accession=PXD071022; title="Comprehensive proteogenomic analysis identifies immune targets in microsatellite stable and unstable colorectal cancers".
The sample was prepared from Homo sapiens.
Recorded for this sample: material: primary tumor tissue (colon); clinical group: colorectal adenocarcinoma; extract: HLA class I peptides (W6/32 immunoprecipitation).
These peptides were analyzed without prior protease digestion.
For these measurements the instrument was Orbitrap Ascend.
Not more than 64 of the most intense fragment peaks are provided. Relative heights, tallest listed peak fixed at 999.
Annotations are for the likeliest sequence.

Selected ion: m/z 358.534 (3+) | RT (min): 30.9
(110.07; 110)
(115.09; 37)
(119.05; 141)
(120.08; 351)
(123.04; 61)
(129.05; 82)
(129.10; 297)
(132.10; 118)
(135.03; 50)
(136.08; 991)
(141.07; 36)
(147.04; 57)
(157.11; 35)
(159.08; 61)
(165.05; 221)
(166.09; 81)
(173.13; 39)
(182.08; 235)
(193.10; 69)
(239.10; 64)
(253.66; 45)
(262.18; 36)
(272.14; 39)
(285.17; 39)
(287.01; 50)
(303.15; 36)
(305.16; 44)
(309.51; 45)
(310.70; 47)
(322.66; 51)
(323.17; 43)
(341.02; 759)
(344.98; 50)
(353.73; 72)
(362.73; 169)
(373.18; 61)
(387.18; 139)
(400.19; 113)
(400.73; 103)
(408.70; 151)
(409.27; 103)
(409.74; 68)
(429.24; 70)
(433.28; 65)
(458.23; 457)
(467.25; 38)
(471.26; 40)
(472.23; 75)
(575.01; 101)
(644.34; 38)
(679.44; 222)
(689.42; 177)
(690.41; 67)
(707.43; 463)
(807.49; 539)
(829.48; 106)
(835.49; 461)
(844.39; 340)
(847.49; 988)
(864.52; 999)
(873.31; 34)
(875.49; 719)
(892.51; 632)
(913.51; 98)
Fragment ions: 864.52: a8, 136.08: Y immonium, 875.49: b8-NH3, 892.51: b8, 807.49: a7, 707.43: b6, 835.49: b7, 182.08: y1, 679.44: a6, 689.42: b6-H2O, 409.27: b3-NH3, 409.74: b7-NH3++, 690.41: b6-NH3, 239.10: y2, 310.70: b5++, 253.66: b4-NH3++, 262.18: b4++
Possible sequences:
* RLRPPSQGY [99%]
Modified residues: none; Theoretical neutral mass: 1072.5778 Da; Share of listed intensity explained: 48%; Bond coverage: 5 of 8; Species: Homo sapiens; Observed mass: 1072.580 Da; Residues the ladder does not order: R1-P4